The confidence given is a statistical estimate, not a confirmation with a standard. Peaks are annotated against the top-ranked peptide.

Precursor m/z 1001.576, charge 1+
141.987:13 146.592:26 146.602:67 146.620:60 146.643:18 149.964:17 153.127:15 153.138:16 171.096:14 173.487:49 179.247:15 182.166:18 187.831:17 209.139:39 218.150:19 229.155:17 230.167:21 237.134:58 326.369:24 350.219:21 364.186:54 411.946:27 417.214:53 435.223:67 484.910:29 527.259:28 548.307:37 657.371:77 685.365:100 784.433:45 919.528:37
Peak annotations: 218.150 y2, 364.186 b3, 435.223 b4, 548.307 b5, 685.365 b6, 784.433 b7, 417.214 b4-H2O, 657.371 a6, 350.219 internal LHV
Peptide matches:
1. SLYALHVKA, near certain, 98%
Modifications: none
Molecular formula: C47H76N12O12
Explained intensity: 43%
Taxon: Homo sapiens
Precursor neutral mass: 1000.569 Da
Residues the ladder does not order: S1-Y3, K8-A9

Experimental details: The sample is from Homo sapiens. Experimental condition: run type: fraction series; strain: SK-N-MC expressing HLA-A*02:01; material: cells; health: Ewing sarcoma; treatment: untreated; extract: HLA class I peptides (bb7.2 immunoprecipitation); fraction: 8. Protease treatment was omitted before the peptides were measured. Spectra from Orbitrap Fusion.